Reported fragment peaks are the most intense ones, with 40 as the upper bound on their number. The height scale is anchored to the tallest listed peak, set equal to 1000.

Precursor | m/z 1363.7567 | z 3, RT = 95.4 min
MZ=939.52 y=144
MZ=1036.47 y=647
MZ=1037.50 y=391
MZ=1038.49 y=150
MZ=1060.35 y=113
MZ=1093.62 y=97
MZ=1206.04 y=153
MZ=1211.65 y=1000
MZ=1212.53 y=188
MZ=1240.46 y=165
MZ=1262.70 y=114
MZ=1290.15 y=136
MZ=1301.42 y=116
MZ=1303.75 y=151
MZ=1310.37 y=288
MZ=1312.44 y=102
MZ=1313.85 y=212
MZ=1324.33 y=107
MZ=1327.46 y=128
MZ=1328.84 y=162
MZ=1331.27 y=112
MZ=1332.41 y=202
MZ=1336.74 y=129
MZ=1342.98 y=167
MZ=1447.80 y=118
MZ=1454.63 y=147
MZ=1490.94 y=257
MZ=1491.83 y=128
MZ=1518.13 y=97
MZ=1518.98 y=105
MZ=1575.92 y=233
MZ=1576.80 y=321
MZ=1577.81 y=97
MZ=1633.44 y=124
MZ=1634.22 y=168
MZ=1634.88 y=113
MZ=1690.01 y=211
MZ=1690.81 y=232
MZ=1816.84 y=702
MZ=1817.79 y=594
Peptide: LGSLSPGVLDGLSQLQELYLQNND(cam)LKSLPPGLLLPTTK
Confidence in the match: very low, 15%
Alternatives: LGSLSPGVLDGLSQLQELYLQNNDLK(cam)SLPPGLLLPTTK (very low, 15%); LGSLSPGVLDGLSQLQE(cam)LYLQNNDLKSLPPGLLLPTTK (very low, 10%)
Too few site-determining ions to place the modification firmly.
Peak identities, taking the likeliest candidate:
MZ=939.52 y=144 ion=y9 or b10
MZ=1036.47 y=647 ion=y10
MZ=1037.50 y=391 ion=y10 isotope
MZ=1038.49 y=150 ion=n/a
MZ=1060.35 y=113 ion=y19++
MZ=1093.62 y=97 ion=n/a
MZ=1206.04 y=153 ion=n/a
MZ=1211.65 y=1000 ion=y33+++ or b23-H2O++
MZ=1212.53 y=188 ion=n/a
MZ=1240.46 y=165 ion=y34+++
MZ=1262.70 y=114 ion=y22++
MZ=1290.15 y=136 ion=n/a
MZ=1301.42 y=116 ion=n/a
MZ=1303.75 y=151 ion=n/a
MZ=1310.37 y=288 ion=n/a
MZ=1312.44 y=102 ion=n/a
MZ=1313.85 y=212 ion=n/a
MZ=1324.33 y=107 ion=n/a
MZ=1327.46 y=128 ion=n/a
MZ=1328.84 y=162 ion=n/a
MZ=1331.27 y=112 ion=n/a
MZ=1332.41 y=202 ion=n/a
MZ=1336.74 y=129 ion=n/a
MZ=1342.98 y=167 ion=n/a
MZ=1447.80 y=118 ion=y25++
MZ=1454.63 y=147 ion=n/a
MZ=1490.94 y=257 ion=y26++
MZ=1491.83 y=128 ion=n/a
MZ=1518.13 y=97 ion=n/a
MZ=1518.98 y=105 ion=n/a
MZ=1575.92 y=233 ion=b29++ or y28++
MZ=1576.80 y=321 ion=n/a
MZ=1577.81 y=97 ion=n/a
MZ=1633.44 y=124 ion=y29++
MZ=1634.22 y=168 ion=n/a
MZ=1634.88 y=113 ion=n/a
MZ=1690.01 y=211 ion=y30++
MZ=1690.81 y=232 ion=n/a
MZ=1816.84 y=702 ion=y33++
MZ=1817.79 y=594 ion=n/a

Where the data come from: Digest: trypsin. The technique used to fragment the peptides was CID. Fragments were measured at unit resolution, so match them within 0.5 m/z.